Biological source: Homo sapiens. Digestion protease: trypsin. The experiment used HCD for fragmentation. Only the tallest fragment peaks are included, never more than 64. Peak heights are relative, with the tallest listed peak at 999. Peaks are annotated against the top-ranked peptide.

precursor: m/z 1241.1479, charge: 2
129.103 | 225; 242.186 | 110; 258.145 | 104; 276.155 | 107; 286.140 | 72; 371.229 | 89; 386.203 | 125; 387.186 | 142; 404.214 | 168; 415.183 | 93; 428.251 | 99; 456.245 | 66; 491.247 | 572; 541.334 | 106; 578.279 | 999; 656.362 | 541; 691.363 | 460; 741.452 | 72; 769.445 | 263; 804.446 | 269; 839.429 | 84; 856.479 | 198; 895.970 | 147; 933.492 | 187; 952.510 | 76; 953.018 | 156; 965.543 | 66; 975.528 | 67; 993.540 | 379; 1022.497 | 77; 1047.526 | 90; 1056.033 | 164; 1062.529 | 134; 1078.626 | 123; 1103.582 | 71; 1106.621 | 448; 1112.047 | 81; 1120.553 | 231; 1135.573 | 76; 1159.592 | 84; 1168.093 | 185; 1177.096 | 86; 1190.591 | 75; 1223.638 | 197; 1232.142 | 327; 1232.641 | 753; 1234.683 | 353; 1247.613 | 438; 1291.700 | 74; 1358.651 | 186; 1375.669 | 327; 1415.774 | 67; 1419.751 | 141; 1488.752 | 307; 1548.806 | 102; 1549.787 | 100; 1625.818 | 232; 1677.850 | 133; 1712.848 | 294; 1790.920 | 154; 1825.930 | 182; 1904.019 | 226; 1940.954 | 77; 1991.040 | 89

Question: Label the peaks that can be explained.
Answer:
276.155: y2
404.214: y3
491.247: y4
578.279: y5
691.363: y6
804.446: y7
933.492: y8
1062.529: y9
1190.591: y10
1247.613: y11
1375.669: y12
1488.752: y13
1625.818: y14
1712.848: y15
1825.930: y16
1940.954: y17
1056.033: y19 2+
1120.553: y20 2+
242.186: b2
371.229: b3
428.251: b4
541.334: b5
656.362: b6
769.445: b7
856.479: b8
993.540: b9
1106.621: b10
1234.683: b11
1291.700: b12
1419.751: b13
1548.806: b14
1677.850: b15
839.429: b15 2+
1790.920: b16
895.970: b16 2+
1904.019: b17
952.510: b17 2+
1991.040: b18
1103.582: b20 2+
1168.093: b21 2+
129.103: y1-H2O
258.145: y2-H2O
386.203: y3-H2O
387.186: y3-NH3
1358.651: y12-NH3
1047.526: y19-NH3 2+
1112.047: y20-NH3 2+
975.528: b9-H2O
1159.592: b21-NH3 2+
741.452: a7
965.543: a9
1078.626: a10
1232.142: precursor-H2O 2+
1232.641: precursor-NH3 2+
286.140: internal-GLD
415.183: internal-EGLD
953.018: b17 2+ iso1

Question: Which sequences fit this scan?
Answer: LKEGLDISHLQGQEELLSSQEK 0.99

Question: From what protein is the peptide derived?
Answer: Solute carrier family 12 member 2 (SLC12A2, P55011), residues 922 to 943.

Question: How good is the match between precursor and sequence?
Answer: m/z (calc) = 1241.1452; error = +2.2 ppm.